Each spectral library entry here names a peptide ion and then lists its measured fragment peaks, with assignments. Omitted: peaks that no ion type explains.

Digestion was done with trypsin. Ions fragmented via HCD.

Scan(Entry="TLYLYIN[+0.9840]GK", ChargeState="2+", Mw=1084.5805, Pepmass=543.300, mz=[129.103, 130.086, 136.076, 147.113, 187.145, 204.135, 215.141, 249.162, 277.154, 319.160, 595.313, 708.398, 871.468], intensity=[22.2, 14.9, 49.1, 12.1, 100.0, 16.0, 22.9, 22.9, 17.7, 22.7, 14.5, 14.0, 22.8], ann=["y1-H2O", "y1-NH3", "Y immonium", "y1", "a2", "y2", "b2", "internal LY-CO", "internal LY", "y3", "y5", "y6", "y7"])
Estimated confidence: almost certain

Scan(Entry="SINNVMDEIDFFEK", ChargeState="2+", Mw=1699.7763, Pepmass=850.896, mz=[173.129, 201.099, 201.124, 228.135, 229.094, 258.144, 315.168, 328.163, 412.180, 423.225, 429.211, 528.284, 570.293, 685.320, 798.412, 927.443, 1042.466, 1173.512, 1272.574, 1386.617, 1387.618, 1500.649], intensity=[100.0, 10.2, 25.9, 12.7, 57.0, 14.6, 9.5, 20.0, 16.8, 28.2, 14.1, 15.5, 30.2, 24.0, 13.1, 21.0, 36.8, 96.8, 21.8, 12.1, 14.7, 17.3], ann=["a2", "internal NN-CO", "b2", "internal IN", "internal NN", "y2-H2O", "b3", "internal NNV", "b4-NH3", "y3", "b4", "b5", "y4", "y5", "y6", "y7", "y8", "y9", "y10", "y11", "y11 M+1", "y12"])
Estimated confidence: almost certain

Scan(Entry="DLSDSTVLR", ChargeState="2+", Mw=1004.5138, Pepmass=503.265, mz=[175.119, 201.124, 229.118, 271.176, 288.203, 387.270, 488.322, 575.353, 690.383, 759.398, 777.413], intensity=[28.2, 100.0, 15.1, 5.0, 5.5, 4.6, 15.7, 27.9, 17.0, 4.3, 63.9], ann=["y1", "a2", "b2", "y2-NH3", "y2", "y3", "y4", "y5", "y6", "y7-H2O", "y7"])
Estimated confidence: almost certain

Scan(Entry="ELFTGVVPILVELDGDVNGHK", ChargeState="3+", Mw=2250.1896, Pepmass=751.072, mz=[159.077, 183.149, 197.129, 211.144, 215.139, 221.128, 225.123, 229.119, 231.113, 243.134, 249.124, 258.145, 284.173, 310.212, 324.229, 341.193, 342.201, 357.215, 372.191, 390.203, 405.214, 423.298, 455.232, 473.241, 530.263, 552.340, 554.308, 629.336, 647.342, 648.333, 726.355, 728.396, 746.411, 753.404, 802.940, 841.380, 937.440, 954.464, 1065.500, 1083.507, 1182.579, 1295.661, 1408.753, 1487.774, 1488.786, 1505.803], intensity=[4.6, 33.1, 23.7, 31.4, 100.0, 12.3, 16.5, 6.2, 5.5, 40.3, 12.4, 36.0, 6.8, 6.3, 32.9, 6.3, 5.5, 8.4, 6.8, 4.5, 11.9, 19.8, 18.0, 10.1, 4.1, 8.9, 12.7, 4.4, 6.7, 7.7, 38.7, 9.7, 8.1, 35.5, 15.0, 35.4, 4.1, 32.7, 10.1, 48.3, 39.1, 27.5, 6.5, 5.4, 6.4, 63.3], ann=["internal TG", "internal PI-CO", "internal VP", "internal PI", "a2", "internal FT-CO", "b2-H2O", "internal VE", "internal FT-H2O", "b2", "internal FT", "internal TGV", "y2", "internal VPI", "internal PIL", "y3", "internal LVE", "internal TGVV", "b3-H2O", "b3", "internal FTGV", "internal VPIL", "y4", "b4-H2O", "b5-H2O", "internal PILVE", "y5", "b6-H2O", "b6", "y12 2+", "y7", "b7-H2O", "b7", "y14 2+", "y15 2+", "y8", "y9-NH3", "y9", "y10-H2O", "y10", "y11", "y12", "y13", "y14-H2O", "y14-NH3", "y14"])
Estimated confidence: almost certain